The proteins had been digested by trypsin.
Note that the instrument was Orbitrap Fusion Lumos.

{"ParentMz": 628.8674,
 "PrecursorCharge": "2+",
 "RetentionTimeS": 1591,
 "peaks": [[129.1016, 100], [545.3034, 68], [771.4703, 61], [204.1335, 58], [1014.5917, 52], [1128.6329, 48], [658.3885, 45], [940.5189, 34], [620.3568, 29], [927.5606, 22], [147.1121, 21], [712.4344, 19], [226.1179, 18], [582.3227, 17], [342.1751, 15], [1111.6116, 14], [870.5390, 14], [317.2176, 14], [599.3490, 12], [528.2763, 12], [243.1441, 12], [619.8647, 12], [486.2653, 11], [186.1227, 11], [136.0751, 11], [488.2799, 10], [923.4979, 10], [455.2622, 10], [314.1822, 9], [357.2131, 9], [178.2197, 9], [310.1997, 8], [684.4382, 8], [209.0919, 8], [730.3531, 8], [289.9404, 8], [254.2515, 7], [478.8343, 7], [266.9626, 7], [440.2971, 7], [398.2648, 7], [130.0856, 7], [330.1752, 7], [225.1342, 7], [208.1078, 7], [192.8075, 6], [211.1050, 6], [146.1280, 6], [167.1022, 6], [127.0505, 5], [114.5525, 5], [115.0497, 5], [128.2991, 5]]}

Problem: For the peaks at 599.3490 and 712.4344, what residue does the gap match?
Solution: The match is leucine or isoleucine (L/I): gap 113.0854, residue mass 113.0841.

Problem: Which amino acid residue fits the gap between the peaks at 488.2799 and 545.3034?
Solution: Gap of 57.0235 observed, consistent with residue mass 57.0215 for glycine (G).

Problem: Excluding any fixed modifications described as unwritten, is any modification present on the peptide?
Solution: No modification to report.

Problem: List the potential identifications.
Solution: KNSGVLIGGNIGK
Posterior probability: 0.99

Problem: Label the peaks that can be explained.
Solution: 147.1121 y1, 204.1335 y2, 317.2176 y3, 488.2799 y5, 545.3034 y6, 658.3885 y7, 771.4703 y8, 870.5390 y9, 927.5606 y10, 1014.5917 y11, 1128.6329 y12, 243.1441 b2, 330.1752 b3, 486.2653 b5, 599.3490 b6, 712.4344 b7, 940.5189 b10, 129.1016 y1-H2O, 130.0856 y1-NH3, 186.1227 y2-H2O, 528.2763 y6-NH3, 1111.6116 y12-NH3, 225.1342 b2-H2O, 226.1179 b2-NH3, 582.3227 b6-NH3, 923.4979 b10-NH3, 684.4382 a7, 619.8647 precursor-H2O²⁺, 620.3568 precursor-NH3²⁺, 115.0497 internal-GG, 342.1751 internal-IGGN, 357.2131 internal-SGVL

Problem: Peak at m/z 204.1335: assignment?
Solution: The ion y2 accounts for m/z 204.1335: the last 2 residues (GK), charge 1+.

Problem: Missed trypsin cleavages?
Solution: 1: after K1.

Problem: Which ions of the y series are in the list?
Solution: y1, y2, y3, y5, y6, y7, y8, y9, y10, y11 and y12.

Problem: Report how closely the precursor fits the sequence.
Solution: By calculation the m/z is 628.8697, which means an error of -3.6 ppm.